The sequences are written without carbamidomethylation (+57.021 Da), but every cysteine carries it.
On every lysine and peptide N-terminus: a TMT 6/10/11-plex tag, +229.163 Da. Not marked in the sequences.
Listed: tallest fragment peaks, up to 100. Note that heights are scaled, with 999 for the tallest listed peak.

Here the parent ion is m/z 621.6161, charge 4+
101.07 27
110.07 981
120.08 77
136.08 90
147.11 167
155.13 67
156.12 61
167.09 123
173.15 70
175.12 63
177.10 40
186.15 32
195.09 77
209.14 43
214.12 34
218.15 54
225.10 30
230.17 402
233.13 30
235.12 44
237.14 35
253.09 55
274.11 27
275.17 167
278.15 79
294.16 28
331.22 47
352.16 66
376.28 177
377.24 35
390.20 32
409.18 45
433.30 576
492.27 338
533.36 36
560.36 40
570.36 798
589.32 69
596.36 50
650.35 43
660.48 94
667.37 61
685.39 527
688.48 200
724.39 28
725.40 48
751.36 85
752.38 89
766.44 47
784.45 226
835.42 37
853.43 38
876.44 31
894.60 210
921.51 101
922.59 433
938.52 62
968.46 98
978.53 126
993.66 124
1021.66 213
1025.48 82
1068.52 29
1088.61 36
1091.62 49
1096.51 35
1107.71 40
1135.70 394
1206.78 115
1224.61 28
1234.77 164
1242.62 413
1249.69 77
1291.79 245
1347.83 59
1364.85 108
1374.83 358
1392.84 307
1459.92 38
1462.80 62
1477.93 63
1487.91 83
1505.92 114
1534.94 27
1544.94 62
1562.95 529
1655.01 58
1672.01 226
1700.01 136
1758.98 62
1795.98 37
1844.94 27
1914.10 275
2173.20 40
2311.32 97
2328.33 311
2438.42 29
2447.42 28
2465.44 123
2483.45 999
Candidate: TKPHVNVGTIGHVDHGK
Est. probability: 0.99
Precursor mass error: -1.0 ppm
Explained intensity: 74%
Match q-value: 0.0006
From protein: Elongation factor Tu (tuf1, Q0K5Z9)
Protein positions: 9-25
Precursor neutral mass: 2482.435 Da
Residues the ladder does not order: P3-H4
What each peak is: 110.07 = Imm-H | 167.09 = internal GH-CO | 195.09 = internal GH | 209.14 = internal HV-CO | 214.12 = internal VN | 225.10 = internal DH-CO | 230.17 = cleaved tag | 235.12 = internal PH | 237.14 = internal HV | 253.09 = internal DH | 294.16 = internal GHV | 331.22 = b1+ | 352.16 = internal HVD | 376.28 = y1+ | 409.18 = internal GHVD | 433.30 = y2+ | 570.36 = y3+ | 660.48 = a2+ | 667.37 = y4-H2O+ | 685.39 = y4+ | 688.48 = b2+ | 766.44 = y5-H2O+ | 784.45 = y5+ | 894.60 = a4+ | 921.51 = y6+ | 922.59 = b4+ | 978.53 = y7+ | 993.66 = a5+ | 1021.66 = b5+ | 1091.62 = y8+ | 1107.71 = a6+ | 1135.70 = b6+ | 1206.78 = a7+ | 1234.77 = b7+ | 1249.69 = y10+ | 1291.79 = b8+ | 1364.85 = a9+ | 1374.83 = b9-H2O+ | 1392.84 = b9+ | 1462.80 = y12+ | 1477.93 = a10+ | 1487.91 = b10-H2O+ | 1505.92 = b10+ | 1534.94 = a11+ | 1544.94 = b11-H2O+ | 1562.95 = b11+ | 1672.01 = a12+ | 1700.01 = b12+ | 1795.98 = y15+ | 1914.10 = b14+ | 2483.45 = precursor+

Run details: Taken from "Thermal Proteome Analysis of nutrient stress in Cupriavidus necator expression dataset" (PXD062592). Sample species: Cupriavidus necator H16. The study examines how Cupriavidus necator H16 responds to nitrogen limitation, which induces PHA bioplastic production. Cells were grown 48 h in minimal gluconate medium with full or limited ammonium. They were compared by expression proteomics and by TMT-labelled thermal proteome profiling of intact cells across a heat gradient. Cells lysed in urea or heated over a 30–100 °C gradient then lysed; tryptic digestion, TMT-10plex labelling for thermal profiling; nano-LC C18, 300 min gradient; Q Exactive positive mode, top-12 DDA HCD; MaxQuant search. Recorded for this sample: strain: H16; material: cells. Digestion of the proteins employed trypsin. Instrument for these spectra: Q Exactive. Note that fragments of known charge are reported as if singly charged.